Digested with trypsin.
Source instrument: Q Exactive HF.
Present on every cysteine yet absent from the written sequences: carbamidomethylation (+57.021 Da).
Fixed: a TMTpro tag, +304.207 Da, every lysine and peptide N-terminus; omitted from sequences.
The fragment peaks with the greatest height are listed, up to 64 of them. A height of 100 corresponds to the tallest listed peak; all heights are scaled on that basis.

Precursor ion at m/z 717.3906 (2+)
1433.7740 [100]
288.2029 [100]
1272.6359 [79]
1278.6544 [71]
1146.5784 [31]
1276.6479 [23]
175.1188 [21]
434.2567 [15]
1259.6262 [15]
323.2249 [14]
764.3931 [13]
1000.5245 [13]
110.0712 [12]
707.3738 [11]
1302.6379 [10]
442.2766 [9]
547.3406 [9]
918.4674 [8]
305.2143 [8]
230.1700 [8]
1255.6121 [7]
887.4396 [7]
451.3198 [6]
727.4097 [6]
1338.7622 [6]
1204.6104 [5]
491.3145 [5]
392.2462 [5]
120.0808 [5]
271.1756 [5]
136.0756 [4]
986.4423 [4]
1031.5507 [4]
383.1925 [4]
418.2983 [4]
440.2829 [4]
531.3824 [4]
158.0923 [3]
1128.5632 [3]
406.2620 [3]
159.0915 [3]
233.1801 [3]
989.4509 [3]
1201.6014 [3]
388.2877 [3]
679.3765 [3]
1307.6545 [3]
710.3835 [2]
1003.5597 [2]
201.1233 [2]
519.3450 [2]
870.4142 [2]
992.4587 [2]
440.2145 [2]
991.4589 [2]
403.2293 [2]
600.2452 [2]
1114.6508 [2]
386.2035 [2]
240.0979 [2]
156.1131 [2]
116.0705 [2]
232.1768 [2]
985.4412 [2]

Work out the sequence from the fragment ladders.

With m/z 717.3906 and charge 2+, the precursor has a neutral mass of 1432.767 Da.

Series: y; read from: C-terminus; start: water plus a proton (19.018):
y1 175.1188: +156.1010 = R
y2 288.2029: +113.0841 = L/I
y3 403.2293: +115.0264 = D
y? 727.4097: +324.1804 = residues not identified by this step
y? 887.4396: +160.0299 = C(+57.02)
y? 1000.5245: +113.0849 = L/I
From the final y ion to the whole peptide (MH+): 433.25 = E with the terminal +304.21

b fragments, read from the N-terminus, starting with one proton (1.007):
b1 434.2567: +433.2494 = E with the terminal +304.21
b2 547.3406: +113.0839 = L/I
b3 707.3738: +160.0332 = C(+57.02)
b4 764.3931: +57.0193 = G
b6 918.4674: +154.0743 = a gap (could be G + P, in either order)
b7 1031.5507: +113.0833 = L/I
b8 1146.5784: +115.0277 = D
The whole peptide (MH+ - H2O) lies 269.18 above the last b ion, matching a gap (could be L/I + R, in either order)

What the steps support is ELCG{154.0743}LDLR; they leave the rest open. Each L may be isoleucine.

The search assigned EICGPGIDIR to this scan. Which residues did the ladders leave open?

The gap of 154.0743 is PG, calculated 154.074.
Peptide mass: 1432.767 Da (calculated).

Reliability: 99%
Identified fragments:
y1-NH3: 158.0923
y1: 175.1188
y2-NH3: 271.1756
y2: 288.2029
tag ion: 305.2143
int. PGID: 383.1925
y3-NH3: 386.2035
y3: 403.2293
a1: 406.2620
b1: 434.2567
a2: 519.3450
b2: 547.3406
a3: 679.3765
b3: 707.3738
y7-NH3: 710.3835
y7: 727.4097
b4: 764.3931
y8-NH3: 870.4142
y8: 887.4396
b6: 918.4674
y9: 1000.5245
a7: 1003.5597
b7: 1031.5507
b8-H2O: 1128.5632
b8: 1146.5784
precursor: 1433.7740